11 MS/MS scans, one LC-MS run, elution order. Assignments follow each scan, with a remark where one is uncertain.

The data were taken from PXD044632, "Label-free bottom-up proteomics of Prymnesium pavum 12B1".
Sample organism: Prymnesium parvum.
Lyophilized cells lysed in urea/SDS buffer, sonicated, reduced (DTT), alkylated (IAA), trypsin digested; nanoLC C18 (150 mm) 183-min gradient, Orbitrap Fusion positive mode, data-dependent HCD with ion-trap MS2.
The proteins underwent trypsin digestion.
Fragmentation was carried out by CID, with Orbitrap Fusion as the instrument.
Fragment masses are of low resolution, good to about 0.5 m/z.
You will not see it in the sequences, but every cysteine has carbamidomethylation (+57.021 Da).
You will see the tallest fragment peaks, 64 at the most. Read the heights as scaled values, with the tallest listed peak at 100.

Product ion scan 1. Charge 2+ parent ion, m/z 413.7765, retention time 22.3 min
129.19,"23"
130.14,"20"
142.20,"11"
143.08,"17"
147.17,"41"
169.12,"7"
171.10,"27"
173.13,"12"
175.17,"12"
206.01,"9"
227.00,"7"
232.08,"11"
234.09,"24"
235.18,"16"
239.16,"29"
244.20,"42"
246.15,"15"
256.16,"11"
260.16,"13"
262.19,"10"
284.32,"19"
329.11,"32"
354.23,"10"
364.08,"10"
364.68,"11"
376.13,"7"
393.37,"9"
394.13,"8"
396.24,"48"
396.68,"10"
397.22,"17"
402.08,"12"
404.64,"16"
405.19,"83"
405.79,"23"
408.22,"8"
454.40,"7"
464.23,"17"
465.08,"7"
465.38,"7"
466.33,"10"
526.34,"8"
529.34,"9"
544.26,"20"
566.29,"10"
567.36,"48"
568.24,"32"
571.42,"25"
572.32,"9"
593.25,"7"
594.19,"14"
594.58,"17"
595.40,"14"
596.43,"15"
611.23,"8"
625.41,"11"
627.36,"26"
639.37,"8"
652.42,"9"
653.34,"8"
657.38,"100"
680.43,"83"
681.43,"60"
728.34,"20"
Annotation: 129.19 [y1-H2O] | 147.17 [y1] | 239.16 [b2-NH3] | 256.16 [b2] | 260.16 [y2] | 405.19 [p-H2O^2+] | 454.40 [b4] | 567.36 [b5] | 571.42 [y5] | 572.32 [y5 M+1] | 680.43 [b6]
Hits:
1. VRPTLIK [0.60]
2. other [0.40]

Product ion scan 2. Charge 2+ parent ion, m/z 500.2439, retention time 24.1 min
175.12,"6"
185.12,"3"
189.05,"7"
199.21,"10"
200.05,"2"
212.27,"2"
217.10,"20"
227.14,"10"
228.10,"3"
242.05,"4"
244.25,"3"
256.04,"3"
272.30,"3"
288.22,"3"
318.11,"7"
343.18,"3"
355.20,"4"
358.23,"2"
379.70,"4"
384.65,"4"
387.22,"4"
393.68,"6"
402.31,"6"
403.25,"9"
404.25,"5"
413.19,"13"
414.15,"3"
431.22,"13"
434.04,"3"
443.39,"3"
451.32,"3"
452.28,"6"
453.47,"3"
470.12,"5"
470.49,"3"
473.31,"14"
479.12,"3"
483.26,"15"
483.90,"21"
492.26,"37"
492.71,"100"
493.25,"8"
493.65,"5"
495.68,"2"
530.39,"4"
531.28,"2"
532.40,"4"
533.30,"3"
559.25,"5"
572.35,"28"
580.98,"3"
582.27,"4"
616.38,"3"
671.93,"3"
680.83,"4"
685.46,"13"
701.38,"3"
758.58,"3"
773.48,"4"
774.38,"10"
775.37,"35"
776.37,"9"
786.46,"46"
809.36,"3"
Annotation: nothing assigned
Hits: unidentified

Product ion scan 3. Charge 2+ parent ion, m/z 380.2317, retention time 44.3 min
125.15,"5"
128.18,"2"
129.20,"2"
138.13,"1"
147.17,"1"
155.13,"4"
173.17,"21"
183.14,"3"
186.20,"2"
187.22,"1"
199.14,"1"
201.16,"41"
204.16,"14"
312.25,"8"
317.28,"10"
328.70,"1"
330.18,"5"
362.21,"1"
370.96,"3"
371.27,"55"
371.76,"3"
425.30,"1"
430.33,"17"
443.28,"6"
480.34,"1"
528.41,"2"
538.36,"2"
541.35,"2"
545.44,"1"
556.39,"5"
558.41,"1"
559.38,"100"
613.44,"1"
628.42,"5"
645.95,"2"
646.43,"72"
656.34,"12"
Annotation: 147.17 [y1] | 173.17 [a2] | 183.14 [b2-H2O] | 201.16 [b2] | 204.16 [y2] | 312.25 [b3-H2O] | 317.28 [y3] | 330.18 [b3] | 371.27 [p-H2O^2+] | 430.33 [y4] | 443.28 [b4] | 538.36 [b5-H2O] | 541.35 [y5-H2O] | 556.39 [b5] | 559.38 [y5] | 628.42 [y6-H2O] | 646.43 [y6]
Hits:
1. LSELLGK [0.95]
Precursor mass error: -6.5 ppm; Intensity explained: 89%; Residues the ladder does not order: none

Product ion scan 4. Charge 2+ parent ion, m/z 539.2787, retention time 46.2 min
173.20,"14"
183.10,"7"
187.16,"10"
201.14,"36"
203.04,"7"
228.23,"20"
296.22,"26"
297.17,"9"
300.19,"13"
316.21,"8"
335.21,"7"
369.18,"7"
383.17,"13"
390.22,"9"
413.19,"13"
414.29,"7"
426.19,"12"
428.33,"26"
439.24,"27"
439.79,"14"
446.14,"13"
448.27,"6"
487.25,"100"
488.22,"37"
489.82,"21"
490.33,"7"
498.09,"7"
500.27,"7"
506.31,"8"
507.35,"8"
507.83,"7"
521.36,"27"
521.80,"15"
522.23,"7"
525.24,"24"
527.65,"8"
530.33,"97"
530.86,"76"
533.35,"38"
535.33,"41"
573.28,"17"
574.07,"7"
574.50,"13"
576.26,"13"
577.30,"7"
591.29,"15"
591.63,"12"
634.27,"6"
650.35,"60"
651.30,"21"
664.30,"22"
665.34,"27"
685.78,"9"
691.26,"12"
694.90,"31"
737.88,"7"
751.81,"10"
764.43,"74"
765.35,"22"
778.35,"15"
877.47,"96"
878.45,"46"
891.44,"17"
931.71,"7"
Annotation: 173.20 [a2] | 183.10 [b2-H2O] | 201.14 [b2] | 296.22 [b3-H2O] | 390.22 [y3] | 428.33 [b4] | 439.24 [y7^2+] | 487.25 [y4] | 488.22 [y4 M+1] | 489.82 [y8^2+] | 530.33 [p-H2O^2+] | 573.28 [b5-H2O] | 591.29 [b5] | 650.35 [y5] | 651.30 [y5 M+1] | 764.43 [y6] | 765.35 [y6 M+1] | 877.47 [y7] | 878.45 [y7 M+1]
Hits:
1. VTLNYPNEK [0.98]
Precursor mass error: -6.8 ppm; Intensity explained: 53%; Protein match: 4Fe-4S ferredoxin-type domain-containing protein (AB1Y20_003761, A0AB34J4T1); Residues the ladder does not order: N7-K9

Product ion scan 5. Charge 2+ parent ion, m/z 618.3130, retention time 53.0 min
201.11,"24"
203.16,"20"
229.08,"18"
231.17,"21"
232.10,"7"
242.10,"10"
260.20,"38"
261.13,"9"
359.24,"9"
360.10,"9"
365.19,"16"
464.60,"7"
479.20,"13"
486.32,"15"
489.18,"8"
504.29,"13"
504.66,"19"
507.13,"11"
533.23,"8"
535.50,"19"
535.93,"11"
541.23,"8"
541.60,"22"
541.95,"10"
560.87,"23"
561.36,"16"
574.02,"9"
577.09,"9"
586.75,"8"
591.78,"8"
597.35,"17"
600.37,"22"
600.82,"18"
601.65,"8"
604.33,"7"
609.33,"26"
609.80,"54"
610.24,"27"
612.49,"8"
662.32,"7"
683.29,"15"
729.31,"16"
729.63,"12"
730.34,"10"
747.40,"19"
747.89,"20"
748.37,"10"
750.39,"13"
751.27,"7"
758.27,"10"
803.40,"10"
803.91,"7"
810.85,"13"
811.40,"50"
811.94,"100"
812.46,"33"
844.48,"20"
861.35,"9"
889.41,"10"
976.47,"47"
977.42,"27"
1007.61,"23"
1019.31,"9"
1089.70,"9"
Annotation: 201.11 [a2] | 229.08 [b2] | 260.20 [y2] | 365.19 [y6^2+] | 479.20 [a4] | 486.32 [y4] | 489.18 [b4-H2O] | 504.29 [y8^2+] | 507.13 [b4] | 560.87 [y9^2+] | 609.80 [p-H2O^2+] | 729.31 [y6] | 750.39 [b6] | 751.27 [b6 M+1] | 844.48 [y7] | 976.47 [b8] | 977.42 [b8 M+1] | 1007.61 [y8]
Hits:
1. DLYDSRPELK [0.95]
Precursor mass error: -6.4 ppm; Intensity explained: 35%; Protein match: Ras-GAP domain-containing protein (AB1Y20_012070, A0AB34IN32); Residues the ladder does not order: S5-R6, P7-E8, L9-K10

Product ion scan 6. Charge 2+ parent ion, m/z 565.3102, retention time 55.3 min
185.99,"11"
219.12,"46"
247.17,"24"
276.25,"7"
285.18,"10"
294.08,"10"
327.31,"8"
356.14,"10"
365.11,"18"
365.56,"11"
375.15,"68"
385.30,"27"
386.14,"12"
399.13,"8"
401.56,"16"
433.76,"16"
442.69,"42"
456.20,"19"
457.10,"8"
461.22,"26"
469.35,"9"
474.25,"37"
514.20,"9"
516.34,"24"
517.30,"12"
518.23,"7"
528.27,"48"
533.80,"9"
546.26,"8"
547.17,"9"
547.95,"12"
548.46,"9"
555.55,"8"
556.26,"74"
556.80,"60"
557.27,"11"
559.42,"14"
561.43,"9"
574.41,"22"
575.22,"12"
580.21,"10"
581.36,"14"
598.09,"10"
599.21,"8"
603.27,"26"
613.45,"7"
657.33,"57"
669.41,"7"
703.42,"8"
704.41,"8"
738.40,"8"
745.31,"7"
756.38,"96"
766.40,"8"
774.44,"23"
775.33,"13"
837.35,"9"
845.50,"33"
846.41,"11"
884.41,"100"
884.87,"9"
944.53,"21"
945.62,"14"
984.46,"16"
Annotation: 185.99 [b2] | 285.18 [b3] | 356.14 [b4] | 461.22 [y5] | 556.80 [p-H2O^2+] | 574.41 [y6] | 774.44 [y8] | 775.33 [y8 M+1] | 845.50 [y9] | 846.41 [y9 M+1] | 944.53 [y10] | 945.62 [y10 M+1]
Hits:
1. GQVASLIGADAK [0.50]
2. other [0.50]

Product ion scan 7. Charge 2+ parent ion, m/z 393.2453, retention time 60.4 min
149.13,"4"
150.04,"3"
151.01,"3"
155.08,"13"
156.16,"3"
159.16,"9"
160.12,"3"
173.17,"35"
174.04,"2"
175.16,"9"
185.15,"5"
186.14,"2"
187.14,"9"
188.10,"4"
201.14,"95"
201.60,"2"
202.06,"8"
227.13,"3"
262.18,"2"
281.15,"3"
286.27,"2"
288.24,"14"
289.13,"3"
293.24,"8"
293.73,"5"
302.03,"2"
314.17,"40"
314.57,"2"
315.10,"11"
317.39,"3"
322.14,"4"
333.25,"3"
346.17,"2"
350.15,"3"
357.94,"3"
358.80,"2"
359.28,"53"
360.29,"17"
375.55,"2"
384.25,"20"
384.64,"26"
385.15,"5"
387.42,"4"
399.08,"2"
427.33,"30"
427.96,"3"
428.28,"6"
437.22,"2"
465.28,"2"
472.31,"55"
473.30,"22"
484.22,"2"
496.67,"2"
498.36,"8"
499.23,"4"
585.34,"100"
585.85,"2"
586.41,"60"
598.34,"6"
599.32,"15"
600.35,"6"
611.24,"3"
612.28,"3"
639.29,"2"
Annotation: 173.17 [a2] | 175.16 [y1] | 201.14 [b2] | 288.24 [y2] | 293.24 [y5^2+] | 314.17 [b3] | 359.28 [y3] | 360.29 [y3 M+1] | 384.25 [p-H2O^2+] | 427.33 [b4] | 472.31 [y4] | 473.30 [y4 M+1] | 498.36 [b5] | 585.34 [y5]
Hits:
1. AELIALR [0.60]
2. AELLAIR [0.20]
3. AELLALR [0.05]
Leucine and isoleucine cannot be told apart here.

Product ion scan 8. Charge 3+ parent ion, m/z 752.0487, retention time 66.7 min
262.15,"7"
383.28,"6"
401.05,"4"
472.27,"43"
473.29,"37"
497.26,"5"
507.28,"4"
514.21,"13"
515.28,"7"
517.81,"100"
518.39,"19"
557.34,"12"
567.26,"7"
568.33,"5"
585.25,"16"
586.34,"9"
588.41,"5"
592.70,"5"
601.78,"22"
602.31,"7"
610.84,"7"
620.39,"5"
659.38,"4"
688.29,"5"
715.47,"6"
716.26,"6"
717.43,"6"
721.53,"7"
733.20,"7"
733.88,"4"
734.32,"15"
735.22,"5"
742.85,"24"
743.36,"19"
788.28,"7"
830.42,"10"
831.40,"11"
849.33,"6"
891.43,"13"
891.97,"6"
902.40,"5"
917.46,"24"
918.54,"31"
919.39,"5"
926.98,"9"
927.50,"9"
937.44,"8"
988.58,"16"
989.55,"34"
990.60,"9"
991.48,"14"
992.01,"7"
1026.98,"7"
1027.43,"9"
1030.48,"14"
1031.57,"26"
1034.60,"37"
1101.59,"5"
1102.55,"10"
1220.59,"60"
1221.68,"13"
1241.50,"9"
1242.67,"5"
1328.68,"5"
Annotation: 262.15 [y2] | 383.28 [b7^2+] | 517.81 [y10^2+] | 557.34 [y5] | 601.78 [b12-H2O^2+] | 610.84 [b12^2+] | 659.38 [b13^2+] | 742.85 [b15-NH3^2+ or b15-H2O^2+] | 830.42 [y17-H2O^2+] | 937.44 [y9] | 1031.57 [b21-H2O^2+] | 1034.60 [y10] | 1220.59 [b12] | 1221.68 [b12 M+1]
Hits:
1. LDNHPSTPSISAPPSPVPTPSR [0.60]
2. other [0.40]

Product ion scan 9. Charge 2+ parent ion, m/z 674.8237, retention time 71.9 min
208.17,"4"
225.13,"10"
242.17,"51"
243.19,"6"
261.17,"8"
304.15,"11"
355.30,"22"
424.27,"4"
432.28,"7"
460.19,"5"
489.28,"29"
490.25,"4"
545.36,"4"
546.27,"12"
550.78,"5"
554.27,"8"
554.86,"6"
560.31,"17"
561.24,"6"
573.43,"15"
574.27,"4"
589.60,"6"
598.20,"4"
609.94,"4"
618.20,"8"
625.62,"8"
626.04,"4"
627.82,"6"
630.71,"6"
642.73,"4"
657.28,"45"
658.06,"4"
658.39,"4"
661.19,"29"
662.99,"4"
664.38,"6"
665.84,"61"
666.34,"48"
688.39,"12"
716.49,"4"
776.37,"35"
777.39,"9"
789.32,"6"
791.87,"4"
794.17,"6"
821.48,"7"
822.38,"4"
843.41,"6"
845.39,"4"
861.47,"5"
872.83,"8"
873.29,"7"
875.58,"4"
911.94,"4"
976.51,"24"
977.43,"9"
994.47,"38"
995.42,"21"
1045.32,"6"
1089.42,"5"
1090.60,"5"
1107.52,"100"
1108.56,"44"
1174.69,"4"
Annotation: nothing assigned
Hits: unassigned

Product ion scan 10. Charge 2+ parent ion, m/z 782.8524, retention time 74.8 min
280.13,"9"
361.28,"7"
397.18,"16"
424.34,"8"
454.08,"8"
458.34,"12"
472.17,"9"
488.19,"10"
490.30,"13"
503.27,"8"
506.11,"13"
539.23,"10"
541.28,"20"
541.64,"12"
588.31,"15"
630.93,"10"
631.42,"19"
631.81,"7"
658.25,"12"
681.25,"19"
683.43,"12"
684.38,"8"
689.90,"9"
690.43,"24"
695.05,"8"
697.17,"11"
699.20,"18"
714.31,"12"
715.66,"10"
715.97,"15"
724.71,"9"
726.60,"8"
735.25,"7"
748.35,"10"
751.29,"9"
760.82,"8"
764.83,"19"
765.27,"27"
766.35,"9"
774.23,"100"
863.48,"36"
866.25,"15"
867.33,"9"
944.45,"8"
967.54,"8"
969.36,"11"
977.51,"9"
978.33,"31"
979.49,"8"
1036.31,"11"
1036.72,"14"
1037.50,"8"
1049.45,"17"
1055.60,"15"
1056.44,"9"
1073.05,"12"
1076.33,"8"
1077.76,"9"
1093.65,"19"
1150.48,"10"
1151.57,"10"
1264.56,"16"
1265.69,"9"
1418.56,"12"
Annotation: nothing assigned
Hits: unassigned

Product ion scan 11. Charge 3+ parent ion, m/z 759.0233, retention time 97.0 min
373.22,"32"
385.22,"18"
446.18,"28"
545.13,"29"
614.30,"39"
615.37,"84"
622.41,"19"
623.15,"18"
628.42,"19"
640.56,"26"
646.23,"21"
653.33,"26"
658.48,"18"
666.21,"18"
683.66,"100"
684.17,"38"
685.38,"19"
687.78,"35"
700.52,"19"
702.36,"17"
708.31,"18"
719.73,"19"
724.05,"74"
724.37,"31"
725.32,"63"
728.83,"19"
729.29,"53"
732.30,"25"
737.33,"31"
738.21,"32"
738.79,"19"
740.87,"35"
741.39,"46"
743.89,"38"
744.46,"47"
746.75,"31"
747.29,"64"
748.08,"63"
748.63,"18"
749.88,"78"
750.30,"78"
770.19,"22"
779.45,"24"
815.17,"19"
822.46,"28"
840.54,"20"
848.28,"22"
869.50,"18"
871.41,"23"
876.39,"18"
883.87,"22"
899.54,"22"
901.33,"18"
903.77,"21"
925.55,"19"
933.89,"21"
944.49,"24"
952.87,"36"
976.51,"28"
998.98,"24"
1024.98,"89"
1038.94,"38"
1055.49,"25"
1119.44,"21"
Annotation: nothing assigned
Hits: unidentified